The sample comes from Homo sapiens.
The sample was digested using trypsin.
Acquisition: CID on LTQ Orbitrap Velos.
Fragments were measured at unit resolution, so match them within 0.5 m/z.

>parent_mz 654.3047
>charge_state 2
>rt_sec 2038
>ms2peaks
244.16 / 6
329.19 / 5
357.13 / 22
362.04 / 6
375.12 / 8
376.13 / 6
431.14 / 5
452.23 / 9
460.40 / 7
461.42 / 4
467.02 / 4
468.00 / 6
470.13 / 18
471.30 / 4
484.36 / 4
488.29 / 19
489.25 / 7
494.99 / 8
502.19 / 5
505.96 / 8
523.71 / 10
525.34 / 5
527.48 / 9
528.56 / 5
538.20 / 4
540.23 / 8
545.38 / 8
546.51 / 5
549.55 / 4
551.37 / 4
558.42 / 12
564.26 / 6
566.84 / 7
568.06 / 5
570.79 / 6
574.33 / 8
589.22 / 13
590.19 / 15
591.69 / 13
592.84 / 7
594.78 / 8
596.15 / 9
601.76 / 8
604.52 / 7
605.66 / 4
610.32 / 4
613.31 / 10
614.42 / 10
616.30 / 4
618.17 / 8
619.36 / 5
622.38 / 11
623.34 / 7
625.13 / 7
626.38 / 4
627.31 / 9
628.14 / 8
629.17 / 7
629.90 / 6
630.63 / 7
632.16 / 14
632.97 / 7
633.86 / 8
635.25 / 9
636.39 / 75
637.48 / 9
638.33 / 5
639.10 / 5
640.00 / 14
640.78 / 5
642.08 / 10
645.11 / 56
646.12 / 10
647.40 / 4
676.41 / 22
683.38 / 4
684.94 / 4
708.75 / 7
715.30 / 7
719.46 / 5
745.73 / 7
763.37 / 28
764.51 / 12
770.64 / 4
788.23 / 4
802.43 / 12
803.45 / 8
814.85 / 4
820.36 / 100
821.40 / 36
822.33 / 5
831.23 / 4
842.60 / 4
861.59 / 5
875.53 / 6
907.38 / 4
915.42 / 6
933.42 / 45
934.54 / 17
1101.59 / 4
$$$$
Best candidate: SSSIIGSSSASHTS (99%)
PTMs: none
Cleavages seen: 9 of 13
Measured neutral mass: 1306.595 Da
Residues the ladder does not order: S11-H12, T13-S14
Fragment ions: 244.16 [b3-H2O], 357.13 [b4-H2O], 375.12 [b4], 431.14 [y4], 488.29 [b5], 489.25 [b5 M+1], 502.19 [y5], 523.71 [y11(2+)], 545.38 [b6], 558.42 [y12-H2O(2+)], 589.22 [y6], 601.76 [b13(2+) or y13-H2O(2+)], 645.11 [p-H2O(2+)], 676.41 [y7], 719.46 [b8], 763.37 [y8], 764.51 [y8 M+1], 820.36 [y9], 821.40 [y9 M+1], 915.42 [y10-H2O], 933.42 [y10], 934.54 [y10 M+1], 1101.59 [b12]